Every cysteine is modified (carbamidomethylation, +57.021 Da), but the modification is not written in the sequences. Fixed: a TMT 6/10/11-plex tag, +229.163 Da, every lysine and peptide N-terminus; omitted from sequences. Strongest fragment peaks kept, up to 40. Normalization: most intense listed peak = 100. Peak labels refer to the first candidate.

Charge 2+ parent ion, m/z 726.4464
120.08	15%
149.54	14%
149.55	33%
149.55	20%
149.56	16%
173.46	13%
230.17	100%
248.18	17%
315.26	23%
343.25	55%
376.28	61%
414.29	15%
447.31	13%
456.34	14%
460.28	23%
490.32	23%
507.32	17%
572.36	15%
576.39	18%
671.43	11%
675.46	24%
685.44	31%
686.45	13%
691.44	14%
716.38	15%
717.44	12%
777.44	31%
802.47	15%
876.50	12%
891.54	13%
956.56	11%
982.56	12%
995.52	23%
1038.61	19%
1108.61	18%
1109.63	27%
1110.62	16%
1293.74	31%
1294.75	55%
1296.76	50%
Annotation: 120.08: imm. F, 230.17: whole tag, 315.26: a1, 343.25: b1, 376.28: y1, 414.29: b2, 576.39: y3, 675.46: y4, 717.44: parent-H2O++, 777.44: b5, 876.50: b6, 891.54: y6, 1038.61: y7, 1109.63: y8
Peptide matches:
1. LAFTDVSIK - secure
Modifications: only the fixed ones; Explained intensity: 44%; Cleavages seen: 6 of 8; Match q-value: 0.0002; Source protein: Interferon-induced GTP-binding protein Mx1 (MX1, P20591); Position in protein: 482-490; Measured neutral mass: 1450.878 Da; Order taken from the database: T4-D5, S7-I8

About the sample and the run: The sample originates from Homo sapiens. Sample details: material: sperm from semen; clinical group: normal. Proteins were subjected to digestion with trypsin. Acquisition details: instrument Orbitrap Fusion, fragmentation HCD.